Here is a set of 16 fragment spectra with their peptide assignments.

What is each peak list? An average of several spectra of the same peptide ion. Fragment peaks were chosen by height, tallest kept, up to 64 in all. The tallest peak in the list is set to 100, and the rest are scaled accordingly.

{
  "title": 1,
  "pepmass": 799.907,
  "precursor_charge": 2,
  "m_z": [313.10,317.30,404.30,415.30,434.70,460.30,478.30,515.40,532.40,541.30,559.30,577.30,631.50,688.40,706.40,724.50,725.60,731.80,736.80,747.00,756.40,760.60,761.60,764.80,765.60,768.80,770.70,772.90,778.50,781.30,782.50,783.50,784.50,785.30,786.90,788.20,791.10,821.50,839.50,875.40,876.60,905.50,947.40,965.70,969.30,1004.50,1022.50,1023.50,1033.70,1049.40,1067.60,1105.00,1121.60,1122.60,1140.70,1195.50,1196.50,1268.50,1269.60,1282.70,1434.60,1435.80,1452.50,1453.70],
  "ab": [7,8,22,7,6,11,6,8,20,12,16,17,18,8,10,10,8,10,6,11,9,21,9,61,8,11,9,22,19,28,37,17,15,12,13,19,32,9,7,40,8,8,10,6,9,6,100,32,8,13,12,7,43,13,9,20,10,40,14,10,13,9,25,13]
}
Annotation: 317.30 [y3+ +GIK], 404.30 [y4+ +S], 532.40 [y5+ +Q], 631.50 [y6+ +V], 760.60 [y7+ +E], 875.40 [y8+ +D], 1022.50 [y9+ +F], 1121.60 [y10+ +V], 1268.50 [y11+ +F], 756.40 [y14++ +GSV], 478.30 [b5+], 577.30 [b6+ +V], 724.50 [b7+ +F], 839.50 [b8+ +D], 1067.60 [b10+ +EV], 1195.50 [b11+ +Q], 1282.70 [b12+ +S], 515.40 [y5-NH3+], 1004.50 [y9-H2O+], 313.10 [b4-H2O+], 460.30 [b5-H2O+], 559.30 [b6-H2O+], 706.40 [b7-H2O+], 821.50 [b8-H2O+], 1049.40 [b10-H2O+], 1434.60 [b14-H2O+], 791.10 [precursor-H2O++], 761.60 [y7+ 13C], 876.60 [y8+ 13C], 1023.50 [y9+ 13C], 1122.60 [y10+ 13C], 1196.50 [b11+ 13C], 1269.60 [y11+ 13C]
Leading candidate: SGSVFVFDEVQSGIK (confidence 0.99)
Source protein: Gluconate transport inducer 1 (gti1, O14367); Residues: 51-65; Organism: Schizosaccharomyces pombe

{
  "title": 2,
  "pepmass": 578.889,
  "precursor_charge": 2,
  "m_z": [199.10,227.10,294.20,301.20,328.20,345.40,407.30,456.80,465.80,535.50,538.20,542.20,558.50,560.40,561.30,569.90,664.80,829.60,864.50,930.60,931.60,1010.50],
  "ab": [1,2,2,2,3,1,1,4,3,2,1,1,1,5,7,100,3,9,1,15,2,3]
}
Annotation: 294.20 [y2+ +FK], 829.60 [y7+], 930.60 [y8+ +T], 465.80 [y8++], 328.20 [b3+ +ILT], 1010.50 [b9+], 456.80 [y8-H2O++], 569.90 [precursor-H2O++], 931.60 [y8+ 13C]
Leading candidate: ILTPLVLLFK (confidence 0.99)
Source protein: UPF0652 protein C22H10.08 (SPAC22H10.08, Q10301); Residues: 397-406; Organism: Schizosaccharomyces pombe

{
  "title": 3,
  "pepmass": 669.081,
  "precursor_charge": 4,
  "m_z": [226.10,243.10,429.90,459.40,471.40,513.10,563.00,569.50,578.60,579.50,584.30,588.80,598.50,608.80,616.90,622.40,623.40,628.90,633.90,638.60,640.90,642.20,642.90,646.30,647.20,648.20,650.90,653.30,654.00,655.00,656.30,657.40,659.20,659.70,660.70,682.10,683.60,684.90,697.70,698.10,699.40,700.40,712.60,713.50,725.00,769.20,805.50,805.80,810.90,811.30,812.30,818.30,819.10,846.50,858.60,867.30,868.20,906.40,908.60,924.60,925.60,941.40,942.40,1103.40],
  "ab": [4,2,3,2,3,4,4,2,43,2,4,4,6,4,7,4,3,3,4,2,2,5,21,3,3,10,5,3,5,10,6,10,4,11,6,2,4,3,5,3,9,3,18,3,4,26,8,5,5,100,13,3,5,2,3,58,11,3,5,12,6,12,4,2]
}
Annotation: 459.40 [y4+], 622.40 [y5+ +Y], 655.00 [y11++], 712.60 [y12++ +D], 769.20 [y13++ +I], 867.30 [y15++ +PV], 578.60 [y15+++], 924.60 [y16++ +D], 659.70 [y17+++ +Q], 811.30 [y21+++], 243.10 [b2+ +NK], 584.30 [b5+ +PED], 941.40 [b8+ +NQD], 908.60 [b16++], 942.40 [b8+ 13C]
Leading candidate: NKPEDNQDPVIDIAHEVHYANVR (confidence 0.99)
Source protein: Large ribosomal subunit protein uL24m (mrpl40, O14178); Residues: 117-139; Organism: Schizosaccharomyces pombe

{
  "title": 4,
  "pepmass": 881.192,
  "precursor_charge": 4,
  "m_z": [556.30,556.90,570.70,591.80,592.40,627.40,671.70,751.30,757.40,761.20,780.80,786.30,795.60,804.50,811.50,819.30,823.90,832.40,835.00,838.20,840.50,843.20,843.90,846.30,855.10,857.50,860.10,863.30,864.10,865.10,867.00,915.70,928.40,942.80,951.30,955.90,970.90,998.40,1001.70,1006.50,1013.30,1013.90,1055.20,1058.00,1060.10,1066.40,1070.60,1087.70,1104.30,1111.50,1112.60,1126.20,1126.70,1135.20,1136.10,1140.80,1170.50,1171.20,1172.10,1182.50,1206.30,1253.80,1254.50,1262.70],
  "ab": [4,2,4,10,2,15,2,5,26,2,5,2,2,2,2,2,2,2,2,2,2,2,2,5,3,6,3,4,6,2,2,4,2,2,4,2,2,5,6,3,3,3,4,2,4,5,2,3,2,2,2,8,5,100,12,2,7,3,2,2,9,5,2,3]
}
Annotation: 1058.00 [y18++], 1135.20 [y20++ +PG], 757.40 [y20+++], 1170.50 [y21++ +A], 1206.30 [y22++ +A], 1262.70 [y23++ +L], 591.80 [b11++], 1253.80 [b12+ +A], 627.40 [b12++], 811.50 [b16++], 1126.20 [y20-H2O++]
Leading candidate: IVIPANNYLLAAPGLTATEEEYFTHATDFDPK (confidence 0.90)
Source protein: Lanosterol 14-alpha demethylase erg11 (erg11, Q09736); Residues: 371-402; Organism: Schizosaccharomyces pombe

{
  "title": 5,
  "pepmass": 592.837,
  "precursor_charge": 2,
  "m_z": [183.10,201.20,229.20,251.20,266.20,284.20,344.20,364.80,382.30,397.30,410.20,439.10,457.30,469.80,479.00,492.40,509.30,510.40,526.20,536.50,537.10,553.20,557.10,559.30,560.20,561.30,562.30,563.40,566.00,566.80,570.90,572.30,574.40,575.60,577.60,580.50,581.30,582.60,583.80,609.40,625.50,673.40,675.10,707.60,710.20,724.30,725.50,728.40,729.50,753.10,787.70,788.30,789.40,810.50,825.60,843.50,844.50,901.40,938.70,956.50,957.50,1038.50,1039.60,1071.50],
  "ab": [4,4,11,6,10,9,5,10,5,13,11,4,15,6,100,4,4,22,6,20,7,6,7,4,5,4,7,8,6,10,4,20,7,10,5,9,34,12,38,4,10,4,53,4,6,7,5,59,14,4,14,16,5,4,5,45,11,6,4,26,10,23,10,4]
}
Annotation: 284.20 [y2+ +HK], 397.30 [y3+ +I], 510.40 [y4+ +L], 581.30 [y5+ +A], 728.40 [y6+ +F], 364.80 [y6++], 843.50 [y7+ +D], 956.50 [y8+ +L], 479.00 [y8++], 1071.50 [y9+ +D], 536.50 [y9++], 229.20 [b2+ +LD], 457.30 [b4+ +LD], 675.10 [b6+ +FA], 788.30 [b7+ +L], 901.40 [b8+ +I], 1038.50 [b9+ +H], 266.20 [y2-H2O+], 492.40 [y4-H2O+], 439.10 [b4-H2O+], 201.20 [a2+], 583.80 [precursor-H2O++], 729.50 [y6+ 13C], 789.40 [b7+ 13C], 844.50 [y7+ 13C], 957.50 [y8+ 13C], 1039.60 [b9+ 13C]
Leading candidate: LDLDFALIHK (confidence 0.99)
Source protein: Ribose-phosphate pyrophosphokinase 2 (SPCC1620.06c, O94413); Residues: 188-197; Organism: Schizosaccharomyces pombe

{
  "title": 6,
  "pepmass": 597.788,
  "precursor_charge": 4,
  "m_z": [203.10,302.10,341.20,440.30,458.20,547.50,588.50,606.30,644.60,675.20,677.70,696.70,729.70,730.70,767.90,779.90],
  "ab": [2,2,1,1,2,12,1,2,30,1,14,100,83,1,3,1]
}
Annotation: 644.60 [y16+++], 677.70 [y17+++ +V], 696.70 [y18+++ +G], 729.70 [y19+++ +V], 767.90 [y20+++ +D]
Leading candidate: SDVGVDGSLVEHYPHFVDM(ox)LR (confidence 0.90)
Source protein: Hexokinase-2 (hxk2, P50521); Residues: 393-413; Organism: Schizosaccharomyces pombe

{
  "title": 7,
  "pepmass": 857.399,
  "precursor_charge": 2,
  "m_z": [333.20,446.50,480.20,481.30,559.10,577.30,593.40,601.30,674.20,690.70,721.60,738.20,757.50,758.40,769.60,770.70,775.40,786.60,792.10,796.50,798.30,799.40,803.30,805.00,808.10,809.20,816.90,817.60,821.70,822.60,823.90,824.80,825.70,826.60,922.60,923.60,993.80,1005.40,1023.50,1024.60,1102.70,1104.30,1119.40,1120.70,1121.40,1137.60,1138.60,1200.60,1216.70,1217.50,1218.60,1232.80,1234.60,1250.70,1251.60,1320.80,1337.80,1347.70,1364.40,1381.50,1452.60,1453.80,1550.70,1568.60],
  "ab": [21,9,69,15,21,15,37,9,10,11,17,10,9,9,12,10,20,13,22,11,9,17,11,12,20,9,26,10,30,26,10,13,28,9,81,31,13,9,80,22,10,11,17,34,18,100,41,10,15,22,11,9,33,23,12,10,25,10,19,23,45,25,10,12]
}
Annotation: 333.20 [y2+ +WK], 480.20 [y3+ +F], 593.40 [y4+ +I], 721.60 [y5+ +Q], 922.60 [y7+ +SN], 1023.50 [y8+ +T], 1137.60 [y9+ +N], 1250.70 [y10+ +L], 1337.80 [y11+ +S], 1452.60 [y12+ +D], 577.30 [b5+], 1121.40 [b10+], 1234.60 [b11+ +I], 1381.50 [b12+ +F], 817.60 [y6-H2O+], 559.10 [b5-H2O+], 674.20 [b6-NH3+], 775.40 [b7-NH3+], 1217.50 [b11-NH3+], 1550.70 [b13-NH3+], 481.30 [y3+ 13C], 923.60 [y7+ 13C], 1024.60 [y8+ 13C], 1138.60 [y9+ 13C], 1218.60 [b11-NH3+ 13C], 1251.60 [y10+ 13C]
Leading candidate: NM(ox)DSLNTSNQIFWK (confidence 0.99)
Source protein: Putative uncharacterized oxidoreductase C513.07 (SPAC513.07, Q9UT59); Residues: 208-221; Organism: Schizosaccharomyces pombe

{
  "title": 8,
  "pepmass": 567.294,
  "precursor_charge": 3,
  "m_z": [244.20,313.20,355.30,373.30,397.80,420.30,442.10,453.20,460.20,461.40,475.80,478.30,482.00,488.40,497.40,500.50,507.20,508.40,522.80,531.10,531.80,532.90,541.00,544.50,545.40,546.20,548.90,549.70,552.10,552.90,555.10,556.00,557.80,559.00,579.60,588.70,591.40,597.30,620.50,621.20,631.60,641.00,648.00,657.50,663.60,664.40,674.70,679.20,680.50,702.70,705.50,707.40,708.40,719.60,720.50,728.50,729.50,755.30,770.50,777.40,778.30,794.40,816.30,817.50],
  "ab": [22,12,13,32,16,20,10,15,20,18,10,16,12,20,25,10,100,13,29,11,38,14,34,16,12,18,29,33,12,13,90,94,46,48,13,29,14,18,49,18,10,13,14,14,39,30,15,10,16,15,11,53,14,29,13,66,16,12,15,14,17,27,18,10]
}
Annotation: 420.30 [y3+ +IC(cam)K], 507.20 [y4+ +S], 620.50 [y5+ +I], 707.40 [y6+ +S], 663.60 [b6+], 497.40 [b9++ +DSQ], 541.00 [b10++ +S], 597.30 [b11++ +I], 641.00 [b12++ +S], 777.40 [b14++ +IC(cam)], 508.40 [y4+ 13C], 708.40 [y6+ 13C]
Leading candidate: LADHIIDSQSISIC(cam)K (confidence 0.99)
Source protein: Probable 5-formyltetrahydrofolate cyclo-ligase (SPBC1703.08c, Q9P7W2); Residues: 19-33; Organism: Schizosaccharomyces pombe

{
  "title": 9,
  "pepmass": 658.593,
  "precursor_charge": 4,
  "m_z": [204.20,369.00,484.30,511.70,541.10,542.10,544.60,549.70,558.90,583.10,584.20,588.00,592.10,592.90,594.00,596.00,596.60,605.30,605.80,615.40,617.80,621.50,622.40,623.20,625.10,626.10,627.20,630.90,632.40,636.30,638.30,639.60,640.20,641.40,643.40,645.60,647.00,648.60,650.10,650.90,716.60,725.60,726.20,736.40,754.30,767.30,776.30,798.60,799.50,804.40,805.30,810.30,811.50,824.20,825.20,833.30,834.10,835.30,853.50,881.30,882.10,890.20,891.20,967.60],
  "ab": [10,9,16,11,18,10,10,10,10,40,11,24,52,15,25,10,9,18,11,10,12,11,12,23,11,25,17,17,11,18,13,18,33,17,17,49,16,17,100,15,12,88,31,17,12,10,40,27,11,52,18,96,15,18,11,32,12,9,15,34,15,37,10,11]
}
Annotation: 204.20 [y2+ +GK], 725.60 [y13++], 890.20 [y16++ +NNT], 754.30 [b7+], 853.50 [b8+ +V], 648.60 [b12++], 810.30 [b22+++], 636.30 [b6-NH3+], 736.40 [b7-H2O+ or y20+++], 776.30 [y14++ or b14++], 833.30 [b15++ or y15++], 967.60 [b9+ or y9+]
Leading candidate: IPSQQVTVNNTLQQIHVHTSSDGK (confidence 0.90)
Source protein: DNA-directed RNA polymerase III subunit rpc1 (rpc1, O94666); Residues: 1174-1197; Organism: Schizosaccharomyces pombe

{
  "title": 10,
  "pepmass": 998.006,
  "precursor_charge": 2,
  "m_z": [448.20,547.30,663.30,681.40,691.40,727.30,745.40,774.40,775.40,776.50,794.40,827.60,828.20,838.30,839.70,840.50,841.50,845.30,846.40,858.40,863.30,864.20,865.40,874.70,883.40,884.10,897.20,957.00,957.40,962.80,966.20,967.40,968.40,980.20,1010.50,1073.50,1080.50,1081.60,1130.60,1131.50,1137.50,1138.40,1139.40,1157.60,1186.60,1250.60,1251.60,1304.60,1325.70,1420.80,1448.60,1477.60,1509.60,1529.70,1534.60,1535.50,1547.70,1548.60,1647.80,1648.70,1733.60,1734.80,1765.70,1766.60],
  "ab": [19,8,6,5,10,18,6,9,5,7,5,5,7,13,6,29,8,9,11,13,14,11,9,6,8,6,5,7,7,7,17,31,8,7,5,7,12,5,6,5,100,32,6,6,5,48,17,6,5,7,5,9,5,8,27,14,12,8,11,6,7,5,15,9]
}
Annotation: 448.20 [y3+ +WSR], 547.30 [y4+ +V], 691.40 [y6+ +GS], 838.30 [y7+ +M(ox)], 967.40 [y8+ +E], 1080.50 [y9+ +L], 1137.50 [y10+ +G], 1250.60 [y11+ +I], 1477.60 [y14+ +GGI], 1534.60 [y15+ +G], 1647.80 [y16+ +L], 745.40 [b8+], 858.40 [b9+ +I], 1157.60 [b12+ +GLE], 1304.60 [b13+ +M(ox)], 1448.60 [b15+ +GS], 1547.70 [b16+ +V], 727.30 [b8-H2O+], 840.50 [b9-H2O+], 1010.50 [b11-H2O+], 1529.70 [b16-H2O+], 841.50 [b9-H2O+ 13C], 968.40 [y8+ 13C], 1081.60 [y9+ 13C], 1138.40 [y10+ 13C], 1251.60 [y11+ 13C], 1535.50 [y15+ 13C], 1548.60 [b16+ 13C], 1648.70 [y16+ 13C]
Leading candidate: M(ox)TVLGGGIIGLEM(ox)GSVWSR (confidence 0.99)
Source protein: Dihydrolipoyl dehydrogenase, mitochondrial (dld1, O00087); Residues: 220-238; Organism: Schizosaccharomyces pombe

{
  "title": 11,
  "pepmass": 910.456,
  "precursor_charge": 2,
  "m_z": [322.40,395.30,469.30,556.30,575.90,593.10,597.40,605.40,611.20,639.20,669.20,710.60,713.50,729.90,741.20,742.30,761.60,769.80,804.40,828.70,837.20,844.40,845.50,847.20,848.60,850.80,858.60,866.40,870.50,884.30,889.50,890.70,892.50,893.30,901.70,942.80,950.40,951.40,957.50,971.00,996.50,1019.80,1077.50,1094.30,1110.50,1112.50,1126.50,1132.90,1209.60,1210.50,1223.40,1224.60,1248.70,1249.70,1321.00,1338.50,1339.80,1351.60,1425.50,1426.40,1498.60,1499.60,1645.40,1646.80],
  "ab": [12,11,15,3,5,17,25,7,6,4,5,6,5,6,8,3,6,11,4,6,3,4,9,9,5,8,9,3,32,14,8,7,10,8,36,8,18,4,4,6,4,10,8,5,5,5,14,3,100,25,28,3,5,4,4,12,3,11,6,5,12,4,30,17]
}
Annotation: 322.40 [y2+ +FR], 469.30 [y3+ +F], 597.40 [y4+ +Q], 710.60 [y5+ +I], 870.50 [y6+ +C(cam)], 1112.50 [y8+ +EL], 1209.60 [y9+ +P], 605.40 [y9++], 1338.50 [y10+ +E], 1425.50 [y11+ +S], 713.50 [y11++], 769.80 [y12++ +L], 395.30 [b4+], 611.20 [b6+ +SE], 837.20 [b8+ +PE], 950.40 [b9+ +L], 1110.50 [b10+ +C(cam)], 1223.40 [b11+ +I], 1351.60 [b12+ +Q], 1498.60 [b13+ +F], 593.10 [b6-H2O+], 901.70 [precursor-H2O++], 951.40 [b9+ 13C], 1210.50 [y9+ 13C], 1224.60 [b11+ 13C], 1426.40 [y11+ 13C], 1499.60 [b13+ 13C]
Leading candidate: Q(pyro)GILSEPELC(cam)IQFFR (confidence 0.99)
Source protein: General negative regulator of transcription subunit 1 (not1, P87112); Residues: 1618-1632; Organism: Schizosaccharomyces pombe

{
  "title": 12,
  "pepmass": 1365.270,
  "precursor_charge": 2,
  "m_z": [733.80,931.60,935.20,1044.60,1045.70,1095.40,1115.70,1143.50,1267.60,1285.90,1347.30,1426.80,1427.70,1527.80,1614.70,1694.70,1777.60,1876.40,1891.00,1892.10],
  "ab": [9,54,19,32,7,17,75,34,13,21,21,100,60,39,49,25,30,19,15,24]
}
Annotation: 931.60 [y8+], 1044.60 [y9+ +L], 1143.50 [y10+ +V], 1426.80 [y13+ +PVS], 1527.80 [y14+ +T], 1614.70 [y15+ +S], 1777.60 [y16+ +Y], 1891.00 [y17+ +I], 1285.90 [b12-H2O+], 1115.70 [b10+ or y20++], 1045.70 [y9+ 13C], 1427.70 [y13+ 13C]
Leading candidate: LLSSVPLEIYSTPVSVLSSQIDLLR (confidence 0.90)
Source protein: Probable ethanolamine-phosphate cytidylyltransferase (SPAC15E1.05c, Q9UTI6); Residues: 139-163; Organism: Schizosaccharomyces pombe

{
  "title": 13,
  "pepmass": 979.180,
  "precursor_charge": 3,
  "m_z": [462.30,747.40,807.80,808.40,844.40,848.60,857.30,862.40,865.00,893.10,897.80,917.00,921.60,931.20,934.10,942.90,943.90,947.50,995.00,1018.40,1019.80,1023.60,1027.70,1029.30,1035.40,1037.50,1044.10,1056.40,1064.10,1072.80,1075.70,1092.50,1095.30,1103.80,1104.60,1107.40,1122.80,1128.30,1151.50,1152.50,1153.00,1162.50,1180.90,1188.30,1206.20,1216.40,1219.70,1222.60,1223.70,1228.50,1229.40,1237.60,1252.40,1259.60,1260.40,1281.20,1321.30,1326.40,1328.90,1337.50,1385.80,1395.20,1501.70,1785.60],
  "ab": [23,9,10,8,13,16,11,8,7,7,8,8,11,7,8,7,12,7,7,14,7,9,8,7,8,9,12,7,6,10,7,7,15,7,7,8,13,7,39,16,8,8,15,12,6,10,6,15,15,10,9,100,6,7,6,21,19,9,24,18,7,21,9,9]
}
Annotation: 462.30 [y4+], 747.40 [y7+ +DGL], 947.50 [y9+ +VT], 1151.50 [y11+ +GM(ox)], 1222.60 [y12+ +A], 931.20 [y18++], 1037.50 [y21++ +GVG], 1216.40 [y26++], 862.40 [b9+], 1018.40 [b11+ +GV], 1075.70 [b12+ +G], 1259.60 [b14+ +IA], 1501.70 [b16+ +NQ], 807.80 [b17++ +I], 857.30 [b18++ +V], 893.10 [b19++ +A], 921.60 [b20++ +G], 995.00 [b21++ +M(ox)], 1095.30 [b23++ +VT], 1180.90 [b25++ +DG], 1237.60 [b26++ +L], 1395.20 [b29++ +SLD], 1064.10 [y22-H2O++], 844.40 [b9-H2O+], 1035.40 [b22-H2O++], 1228.50 [b26-H2O++], 1328.90 [b28-H2O++], 848.60 [b18-H2O++ or y8+], 1260.40 [b14+ 13C]
Leading candidate: IMIFGAGTAGVGIANQIVAGM(ox)VTDGLSLDK (confidence 0.99)
Source protein: NAD-dependent malic enzyme (mae2, P40375); Residues: 300-329; Organism: Schizosaccharomyces pombe

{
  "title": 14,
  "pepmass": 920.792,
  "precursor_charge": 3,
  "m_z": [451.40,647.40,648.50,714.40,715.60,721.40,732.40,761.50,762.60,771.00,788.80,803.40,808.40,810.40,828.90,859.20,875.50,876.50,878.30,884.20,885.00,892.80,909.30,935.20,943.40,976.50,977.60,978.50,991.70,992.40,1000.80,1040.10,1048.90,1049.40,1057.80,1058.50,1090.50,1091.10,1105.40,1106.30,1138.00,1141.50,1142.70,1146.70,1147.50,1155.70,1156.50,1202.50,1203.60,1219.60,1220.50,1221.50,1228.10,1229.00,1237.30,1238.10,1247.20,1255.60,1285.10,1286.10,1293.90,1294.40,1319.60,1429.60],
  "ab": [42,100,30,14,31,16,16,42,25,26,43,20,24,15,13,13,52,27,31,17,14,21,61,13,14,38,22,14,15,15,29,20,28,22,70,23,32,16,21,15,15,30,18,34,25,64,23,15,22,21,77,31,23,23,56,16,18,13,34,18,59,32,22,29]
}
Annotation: 451.40 [y3+ +YLR], 647.40 [y5+ +PV], 761.50 [y6+ +N], 875.50 [y7+ +N], 976.50 [y8+ +T], 1105.40 [y9+ +E], 1220.50 [y10+ +D], 1319.60 [y11+ +V], 810.40 [y13++ +NW], 808.40 [b7+], 1141.50 [b10+ +IGY], 721.40 [b12++ +NW], 771.00 [b13++ +V], 828.90 [b14++ +D], 892.80 [b15++ +E], 943.40 [b16++ +T], 1000.80 [b17++ +N], 1057.80 [b18++ +N], 1155.70 [b20++ +PV], 1237.30 [b21++ +Y], 1293.90 [b22++ +L], 1202.50 [y10-H2O+], 991.70 [b17-H2O++], 1146.70 [b20-H2O++], 1228.10 [b21-H2O++], 1255.60 [b11+ or y21++], 648.50 [y5+ 13C], 762.60 [y6+ 13C], 876.50 [y7+ 13C], 977.60 [y8+ 13C], 1106.30 [y9+ 13C], 1142.70 [b10+ 13C], 1221.50 [y10+ 13C]
Leading candidate: LHSVLEEIGYNWVDETNNPVYLR (confidence 0.99)
Source protein: Threonine dehydratase, mitochondrial (SPBC1677.03c, O94634); Residues: 574-596; Organism: Schizosaccharomyces pombe

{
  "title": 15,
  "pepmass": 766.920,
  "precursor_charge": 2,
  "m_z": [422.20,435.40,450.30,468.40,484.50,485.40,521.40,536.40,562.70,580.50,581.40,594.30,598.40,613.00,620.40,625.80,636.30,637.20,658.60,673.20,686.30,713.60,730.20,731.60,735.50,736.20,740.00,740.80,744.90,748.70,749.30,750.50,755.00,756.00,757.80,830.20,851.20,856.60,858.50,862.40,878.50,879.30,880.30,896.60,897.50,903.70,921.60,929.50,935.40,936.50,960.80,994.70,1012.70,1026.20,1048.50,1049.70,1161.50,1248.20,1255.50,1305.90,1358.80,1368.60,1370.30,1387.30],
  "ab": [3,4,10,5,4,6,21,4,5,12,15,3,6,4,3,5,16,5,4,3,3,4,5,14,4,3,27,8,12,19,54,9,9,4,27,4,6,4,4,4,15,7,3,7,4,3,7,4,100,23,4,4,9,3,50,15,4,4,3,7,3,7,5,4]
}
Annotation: 521.40 [y4+], 636.30 [y5+ +D], 749.30 [y6+ +L], 878.50 [y7+ +E], 935.40 [y8+ +G], 1048.50 [y9+ +L], 485.40 [b5+], 598.40 [b6+ +L], 1012.70 [b10+], 580.50 [b6-H2O+], 1255.50 [b12-H2O+], 1368.60 [b13-H2O+], 581.40 [b6-NH3+ or y10++], 757.80 [precursor-H2O++], 637.20 [y5+ 13C], 936.50 [y8+ 13C], 1049.70 [y9+ 13C]
Leading candidate: LNGSLLGELDNFIK (confidence 0.99)
Source protein: Ras GTPase-activating-like protein rng2 (rng2, O14188); Residues: 528-541; Organism: Schizosaccharomyces pombe

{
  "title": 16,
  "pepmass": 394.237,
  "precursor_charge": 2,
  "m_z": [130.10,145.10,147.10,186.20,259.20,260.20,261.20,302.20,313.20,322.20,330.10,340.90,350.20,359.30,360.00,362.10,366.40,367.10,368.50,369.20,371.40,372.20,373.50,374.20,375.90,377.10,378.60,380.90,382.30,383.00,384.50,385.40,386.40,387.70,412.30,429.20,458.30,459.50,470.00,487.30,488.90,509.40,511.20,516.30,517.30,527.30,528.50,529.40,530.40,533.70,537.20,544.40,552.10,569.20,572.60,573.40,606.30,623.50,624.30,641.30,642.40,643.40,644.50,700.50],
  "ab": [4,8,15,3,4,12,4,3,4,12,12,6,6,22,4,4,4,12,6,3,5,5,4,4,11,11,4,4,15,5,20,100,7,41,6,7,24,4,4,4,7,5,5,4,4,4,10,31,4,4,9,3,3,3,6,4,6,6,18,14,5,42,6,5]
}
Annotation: 147.10 [y1+ +K], 260.20 [y2+ +L], 359.30 [y3+ +V], 458.30 [y4+ +V], 529.40 [y5+ +A], 643.40 [y6+ +N], 322.20 [y6++], 700.50 [y7+ +G], 145.10 [b2+ +SG], 259.20 [b3+ +N], 330.10 [b4+ +A], 429.20 [b5+ +V], 641.30 [b7+ +VL], 130.10 [y1-NH3+], 511.20 [b6-NH3+], 624.30 [b7-NH3+], 385.40 [precursor-H2O++], 530.40 [y5+ 13C], 642.40 [b7+ 13C], 644.50 [y6+ 13C]
Leading candidate: SGNAVVLK (confidence 0.99)
Source protein: Probable gamma-glutamyl phosphate reductase (pro1, Q9UT44); Residues: 142-149; Organism: Schizosaccharomyces pombe

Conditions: Material from Schizosaccharomyces pombe was analysed. Fragmentation | CID. Fragment tolerance: 0.5 m/z.